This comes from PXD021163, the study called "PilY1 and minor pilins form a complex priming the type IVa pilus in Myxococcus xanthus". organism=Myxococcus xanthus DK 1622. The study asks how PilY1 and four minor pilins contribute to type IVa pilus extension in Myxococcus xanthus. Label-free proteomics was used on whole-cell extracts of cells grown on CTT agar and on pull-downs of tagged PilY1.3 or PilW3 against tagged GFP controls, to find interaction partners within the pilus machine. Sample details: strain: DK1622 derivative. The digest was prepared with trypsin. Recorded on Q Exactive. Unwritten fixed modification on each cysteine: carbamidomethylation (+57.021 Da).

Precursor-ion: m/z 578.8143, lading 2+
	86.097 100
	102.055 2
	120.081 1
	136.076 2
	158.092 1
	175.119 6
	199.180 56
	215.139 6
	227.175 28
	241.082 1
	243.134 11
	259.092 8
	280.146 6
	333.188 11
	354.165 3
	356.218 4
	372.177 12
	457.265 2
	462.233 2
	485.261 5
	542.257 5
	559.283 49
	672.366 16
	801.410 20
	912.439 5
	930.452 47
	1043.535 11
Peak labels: 86.097 = immonium L/I, 102.055 = immonium E, 158.092 = y1-NH3, 175.119 = y1, 199.180 = a2, 215.139 = internal-LE-CO, 227.175 = b2, 241.082 = internal-EE-H2O, 243.134 = internal-LE, 259.092 = internal-EE, 280.146 = y5^2, 333.188 = y3, 354.165 = internal-LEE-H2O, 356.218 = b3, 372.177 = internal-LEE, 457.265 = a4, 462.233 = y4, 485.261 = b4, 542.257 = y5-NH3, 559.283 = y5, 672.366 = y6, 801.410 = y7, 912.439 = y8-H2O, 930.452 = y8, 1043.535 = y9
Suggested sequence: ILEELPEGTR
Confidence: 99%
PTMs: none; Chemical formula: C50H85N13O18; Bond coverage: 8 of 9; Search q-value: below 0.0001; Protein match: Iron-chelator utilization protein (MXAN_3639, Q1D697); Organism: Myxococcus xanthus; Stretches of unproven order: G8-T9